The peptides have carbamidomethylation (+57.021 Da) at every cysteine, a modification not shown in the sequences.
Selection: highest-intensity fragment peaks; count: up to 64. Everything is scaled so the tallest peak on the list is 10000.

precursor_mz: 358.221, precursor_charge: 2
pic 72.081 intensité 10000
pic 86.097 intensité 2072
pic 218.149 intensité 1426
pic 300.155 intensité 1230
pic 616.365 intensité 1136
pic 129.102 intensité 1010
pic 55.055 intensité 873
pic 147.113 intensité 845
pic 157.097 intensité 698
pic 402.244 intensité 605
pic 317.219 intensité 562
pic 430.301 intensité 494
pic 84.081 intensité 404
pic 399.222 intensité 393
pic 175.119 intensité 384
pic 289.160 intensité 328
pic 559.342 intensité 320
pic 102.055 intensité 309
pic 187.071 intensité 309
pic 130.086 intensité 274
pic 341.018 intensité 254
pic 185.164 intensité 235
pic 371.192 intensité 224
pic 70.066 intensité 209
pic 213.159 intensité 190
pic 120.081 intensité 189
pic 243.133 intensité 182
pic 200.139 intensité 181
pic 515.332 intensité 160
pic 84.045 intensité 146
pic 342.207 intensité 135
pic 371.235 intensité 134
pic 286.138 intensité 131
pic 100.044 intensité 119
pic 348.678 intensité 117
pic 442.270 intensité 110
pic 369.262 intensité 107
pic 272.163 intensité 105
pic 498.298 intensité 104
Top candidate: VGELVAK
Chance of being right: 0.99
Elemental formula: C32H58N8O10
Calculated mass: 714.4276 Da
Share of listed intensity explained: 84%
Bonds covered: 6 of 6
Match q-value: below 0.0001
Measured neutral mass: 714.427 Da
Labelled peaks:
immonium V 72.08
immonium E-18 84.05
immonium K-17 84.08
immonium L/I 86.10
immonium E 102.06
a_2 129.10
y_1-17 130.09
y_1 147.11
b_2 157.10
int LV-28 185.16
int GE 187.07
y_2-18 200.14
int LV 213.16
y_2 218.15
int EL 243.13
b_3 286.14
int GEL 300.16
y_3 317.22
b_4 399.22
y_4 430.30
y_5 559.34
y_6 616.37

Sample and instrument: The origin of the sample is Bacillus atrophaeus ATCC 9372. Recorded for this sample: strain: ATCC 9372; material: spores; extract: SDS-PAGE single band, trypsin digest. Peptides were produced with trypsin as the protease. Measured on Q Exactive HF.